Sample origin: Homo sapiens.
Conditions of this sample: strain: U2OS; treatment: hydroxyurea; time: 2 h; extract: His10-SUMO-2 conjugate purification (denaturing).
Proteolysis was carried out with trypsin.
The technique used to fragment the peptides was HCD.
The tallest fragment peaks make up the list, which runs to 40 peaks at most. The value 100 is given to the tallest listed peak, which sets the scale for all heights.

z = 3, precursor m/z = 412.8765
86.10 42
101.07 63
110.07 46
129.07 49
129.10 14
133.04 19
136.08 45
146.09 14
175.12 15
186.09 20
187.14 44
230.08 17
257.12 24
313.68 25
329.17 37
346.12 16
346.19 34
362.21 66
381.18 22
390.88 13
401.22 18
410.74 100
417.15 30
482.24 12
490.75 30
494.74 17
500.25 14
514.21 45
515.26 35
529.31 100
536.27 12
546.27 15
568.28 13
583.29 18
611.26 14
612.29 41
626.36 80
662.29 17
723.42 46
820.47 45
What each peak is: y4+ at 529.31; y5+ at 626.36; y5++ at 313.68; y6+ at 723.42; y6++ at 362.21; y7+ at 820.47; y7++ at 410.74; y8++ at 490.75; y10++ at 583.29; b2+ at 129.07; b3+ at 257.12; b4+ at 417.15; b5+ at 514.21; b6+ at 611.26; y1-H2O+ at 129.10; y8-NH3++ at 482.24; y9-NH3++ at 546.27; a2+ at 101.07; int. GQ at 186.09; int. GQC[Carbamidomethyl] at 346.12; C(cam) immonium at 133.04
Call: AGQC[Carbamidomethyl]PPPPERK 99%
Modifications: carbamidomethylation on C4 | Calculated monoisotopic mass: 1235.6081 Da | Share of listed intensity explained: 63% | Protein: Structure-specific endonuclease subunit SLX4 (SLX4, Q8IY92) | Position in protein: 516-526 | Organism: Homo sapiens | Neutral mass: 1235.608 Da